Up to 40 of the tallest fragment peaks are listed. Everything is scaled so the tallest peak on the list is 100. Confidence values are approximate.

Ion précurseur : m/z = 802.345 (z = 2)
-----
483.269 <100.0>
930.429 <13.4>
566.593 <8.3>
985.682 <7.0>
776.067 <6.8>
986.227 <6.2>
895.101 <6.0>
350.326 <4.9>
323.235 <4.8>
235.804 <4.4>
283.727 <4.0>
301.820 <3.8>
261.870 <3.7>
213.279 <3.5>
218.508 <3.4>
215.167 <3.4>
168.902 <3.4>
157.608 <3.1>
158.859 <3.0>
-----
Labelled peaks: 483.27: y5, 930.43: y10
Putative peptide: EAGSEAESSSADPGPGR, tentative

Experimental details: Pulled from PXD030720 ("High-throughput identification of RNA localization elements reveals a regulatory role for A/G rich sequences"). The sample material stems from Mus musculus. The study identifies RNA sequence elements in mouse 3′ UTRs that direct transcripts to neurites, using a massively parallel reporter assay in neuronal cell lines. Proteins binding the identified localization elements were found by pull-down with desthiobiotinylated RNA probes from lysates of differentiated CAD or N2a cells, followed by LC-MS/MS. Sample conditions: material: RNA pull-down eluate from differentiated neuronal cell lysate; extract: desthiobiotinylated RNA affinity purification. Proteolysis: trypsin. Instrument for these spectra: Q Exactive HF. Fragment m/z values are singly charged equivalents where a charge could be assigned, and as recorded otherwise.